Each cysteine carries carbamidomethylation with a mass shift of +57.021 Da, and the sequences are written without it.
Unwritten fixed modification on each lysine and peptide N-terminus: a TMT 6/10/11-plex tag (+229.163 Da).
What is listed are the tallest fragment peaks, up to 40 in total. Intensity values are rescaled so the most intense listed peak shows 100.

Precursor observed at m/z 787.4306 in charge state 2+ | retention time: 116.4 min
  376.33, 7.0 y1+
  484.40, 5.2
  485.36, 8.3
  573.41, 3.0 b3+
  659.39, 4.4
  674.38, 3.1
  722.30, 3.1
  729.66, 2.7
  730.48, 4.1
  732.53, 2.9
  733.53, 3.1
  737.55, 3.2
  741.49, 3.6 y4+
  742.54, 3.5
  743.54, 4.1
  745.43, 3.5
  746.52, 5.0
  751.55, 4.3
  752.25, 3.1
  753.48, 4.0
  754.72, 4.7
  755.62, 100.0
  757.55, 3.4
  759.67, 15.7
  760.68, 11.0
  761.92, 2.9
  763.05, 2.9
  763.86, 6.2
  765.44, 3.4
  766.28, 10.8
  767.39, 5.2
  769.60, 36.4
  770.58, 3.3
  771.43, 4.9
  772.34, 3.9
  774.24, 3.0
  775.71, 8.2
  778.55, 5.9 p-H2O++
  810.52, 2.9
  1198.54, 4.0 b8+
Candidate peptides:
#1 TIELM[Oxidation]YSDK 90%
Formula: C64[13C]8H118N12[15N]2O22S; Monoisotopic mass: 1572.8475 Da; Bond coverage: 3 of 8; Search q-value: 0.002; Observed mass: 1572.847 Da

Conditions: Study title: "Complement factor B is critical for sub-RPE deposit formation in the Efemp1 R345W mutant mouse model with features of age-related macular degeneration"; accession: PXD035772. Species sampled: Mus musculus. Digestion: trypsin. Acquisition: CID on Orbitrap Fusion Lumos. Expect fragment mass errors of up to 0.5 m/z.